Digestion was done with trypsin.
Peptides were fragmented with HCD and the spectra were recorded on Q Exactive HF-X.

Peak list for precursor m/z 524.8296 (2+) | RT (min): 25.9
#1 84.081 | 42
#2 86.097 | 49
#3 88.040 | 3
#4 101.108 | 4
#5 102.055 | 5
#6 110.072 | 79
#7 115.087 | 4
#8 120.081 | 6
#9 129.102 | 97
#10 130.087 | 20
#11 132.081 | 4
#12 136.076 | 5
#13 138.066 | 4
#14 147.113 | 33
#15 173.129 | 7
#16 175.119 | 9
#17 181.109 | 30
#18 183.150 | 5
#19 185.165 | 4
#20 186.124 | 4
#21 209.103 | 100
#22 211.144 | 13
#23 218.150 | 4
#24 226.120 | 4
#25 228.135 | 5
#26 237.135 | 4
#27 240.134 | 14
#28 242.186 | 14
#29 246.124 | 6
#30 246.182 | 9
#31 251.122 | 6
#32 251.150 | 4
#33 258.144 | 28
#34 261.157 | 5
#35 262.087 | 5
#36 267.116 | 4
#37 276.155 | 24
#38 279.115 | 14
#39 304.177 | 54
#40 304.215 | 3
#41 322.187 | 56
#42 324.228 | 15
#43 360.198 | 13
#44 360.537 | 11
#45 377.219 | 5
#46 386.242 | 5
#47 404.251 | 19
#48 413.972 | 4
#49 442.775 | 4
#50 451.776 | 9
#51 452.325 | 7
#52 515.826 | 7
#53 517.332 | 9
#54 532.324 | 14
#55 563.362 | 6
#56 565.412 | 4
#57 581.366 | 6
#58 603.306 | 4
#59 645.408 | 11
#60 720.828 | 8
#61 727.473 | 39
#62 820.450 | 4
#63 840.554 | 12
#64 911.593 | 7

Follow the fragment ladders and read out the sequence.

The precursor m/z of 524.8296 at charge 2+ translates to a neutral mass of 1047.645 Da.

The y ions, taken from the C-terminus, build up from water plus a proton (19.018):
y1 147.113: +128.095 = K
y2 276.155: +129.042 = E
y3 404.251: +128.096 = K
y4 517.332: +113.081 = L/I
y6 727.473: +210.141 = a gap that could be L/I + P
y7 840.554: +113.081 = L/I
y8 911.593: +71.039 = A
Whole peptide (MH+) minus the last y ion: 137.06 = H

From a start of one proton (1.007), the b ions read from the N-terminal end:
b2 209.103: +208.096 = a gap that could be A + H
b3 322.187: +113.084 = L/I
b5 532.324: +210.137 = a gap that could be L/I + P
b6 645.408: +113.084 = L/I
The last b ion falls 385.23 short of MH+ minus water, which corresponds to a gap that this step does not resolve

The steps fix HAL<gap 210.137>LKEK, where a mass stands for residues that they leave open. I and L are not distinguished.

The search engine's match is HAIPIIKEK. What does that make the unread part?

210.137 Da is PI, whose residues add up to 210.137.
Whole peptide: calculated 1047.644 Da, measured 1047.645.

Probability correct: 99%
Fragment matches: 147.113 y1+ | 276.155 y2+ | 404.251 y3+ | 517.332 y4+ | 727.473 y6+ | 840.554 y7+ | 911.593 y8+ | 209.103 b2+ | 322.187 b3+ | 532.324 b5+ | 645.408 b6+ | 451.776 b8++ | 129.102 y1-H2O+ | 130.087 y1-NH3+ | 258.144 y2-H2O+ | 386.242 y3-H2O+ | 304.177 b3-H2O+ | 442.775 b8-H2O++ | 181.109 a2+ | 515.826 prec-H2O++ | 183.150 internal-IP-CO | 211.144 internal-IP | 242.186 internal-IK | 324.228 internal-IPI | 452.325 internal-PIIK | 581.366 internal-PIIKE | 84.081 Imm-K-NH3 | 86.097 Imm-L/I | 101.108 Imm-K | 102.055 Imm-E | 110.072 Imm-H